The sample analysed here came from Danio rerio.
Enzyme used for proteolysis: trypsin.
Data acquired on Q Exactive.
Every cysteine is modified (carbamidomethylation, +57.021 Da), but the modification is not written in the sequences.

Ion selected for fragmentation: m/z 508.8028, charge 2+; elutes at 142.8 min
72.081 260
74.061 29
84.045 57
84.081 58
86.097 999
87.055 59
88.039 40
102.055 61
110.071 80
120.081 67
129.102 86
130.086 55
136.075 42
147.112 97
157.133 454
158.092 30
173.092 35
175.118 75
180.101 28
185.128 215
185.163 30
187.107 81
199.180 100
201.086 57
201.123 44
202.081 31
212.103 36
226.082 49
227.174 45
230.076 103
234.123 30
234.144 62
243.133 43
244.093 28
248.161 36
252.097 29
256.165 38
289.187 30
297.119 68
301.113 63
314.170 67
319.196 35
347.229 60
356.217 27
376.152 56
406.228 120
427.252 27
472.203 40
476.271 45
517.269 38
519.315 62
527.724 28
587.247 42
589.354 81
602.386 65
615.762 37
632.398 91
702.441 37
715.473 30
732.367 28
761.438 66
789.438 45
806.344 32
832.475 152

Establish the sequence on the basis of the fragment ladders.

Precursor neutral mass is 1015.591 Da (m/z 508.8028, charge state 2+).

Starting from water plus a proton (19.018), the y series reads from the C-terminus:
y1 147.112: +128.094 = K
y2 248.161: +101.049 = T
y3 319.196: +71.035 = A
y4 406.228: +87.032 = S
y5 519.315: +113.087 = L/I
y6 632.398: +113.083 = L/I
y7 761.438: +129.040 = E
y8 832.475: +71.037 = A
Gap between the last y ion and the whole peptide (MH+): 184.12 = a gap (could be A + L/I, in either order)

From the N-terminus, the b series, with one proton (1.007) as its origin:
b2 185.128: +184.121 = a gap (could be A + L/I, in either order)
b3 256.165: +71.037 = A

Putting the steps together: [184.121 Da]AELLSATK. This is not a full sequence. L = Leu or Ile.

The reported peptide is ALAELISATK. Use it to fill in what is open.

AL accounts for the 184.121 gap (calc. 184.121).
Calculated mass 1015.591 Da; observed 1015.591 Da.

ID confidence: 0.99
Peak identities: y1 at 147.11; y2 at 248.16; y3 at 319.20; y4 at 406.23; y5 at 519.32; y6 at 632.40; y7 at 761.44; y8 at 832.48; b2 at 185.13; b3 at 256.17; y1-H2O at 129.10; y1-NH3 at 130.09; a2 at 157.13; internal-AT at 173.09; internal-LI-CO at 199.18; internal-AE at 201.09; internal-IS at 201.12; internal-LI at 227.17; internal-EL at 243.13; internal-LAE at 314.17; internal-ELI at 356.22; internal-LAEL at 427.25; imm. T at 74.06; imm. E-H2O at 84.05; imm. K-NH3 at 84.08; imm. L/I at 86.10; imm. E at 102.06